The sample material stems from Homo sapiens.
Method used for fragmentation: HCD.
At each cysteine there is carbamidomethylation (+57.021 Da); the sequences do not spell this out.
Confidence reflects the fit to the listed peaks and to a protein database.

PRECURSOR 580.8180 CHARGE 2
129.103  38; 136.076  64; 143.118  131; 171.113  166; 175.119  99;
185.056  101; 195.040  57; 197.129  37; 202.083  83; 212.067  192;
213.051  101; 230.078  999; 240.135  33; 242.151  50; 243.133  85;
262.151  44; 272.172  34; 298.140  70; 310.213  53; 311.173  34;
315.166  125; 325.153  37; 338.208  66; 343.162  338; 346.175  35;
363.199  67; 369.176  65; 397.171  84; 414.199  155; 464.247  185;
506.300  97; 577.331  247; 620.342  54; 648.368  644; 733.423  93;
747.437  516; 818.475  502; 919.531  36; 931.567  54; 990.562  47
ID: DNIAVALTTSR (confident, 99%)
Modified residues: none
Elemental formula: C48H85N15O18
Monoisotopic mass: 1159.6197 Da
Error: +1.5 ppm
Intensity explained: 82%
Peaks accounted for:
129.103  38 "n/a"; 136.076  64 "n/a"; 143.118  131 "int. AV-CO"; 171.113  166 "int. AV"; 175.119  99 "y1";
185.056  101 "n/a"; 195.040  57 "n/a"; 197.129  37 "n/a"; 202.083  83 "a2"; 212.067  192 "b2-H2O";
213.051  101 "b2-NH3"; 230.078  999 "b2"; 240.135  33 "n/a"; 242.151  50 "int. AVA"; 243.133  85 "n/a";
262.151  44 "y2"; 272.172  34 "n/a"; 298.140  70 "n/a"; 310.213  53 "n/a"; 311.173  34 "n/a";
315.166  125 "a3"; 325.153  37 "b3-H2O"; 338.208  66 "n/a"; 343.162  338 "b3"; 346.175  35 "y3-NH3";
363.199  67 "y3"; 369.176  65 "n/a"; 397.171  84 "b4-NH3"; 414.199  155 "b4"; 464.247  185 "y4";
506.300  97 "n/a"; 577.331  247 "y5"; 620.342  54 "n/a"; 648.368  644 "y6"; 733.423  93 "n/a";
747.437  516 "y7"; 818.475  502 "y8"; 919.531  36 "n/a"; 931.567  54 "y9"; 990.562  47 "n/a"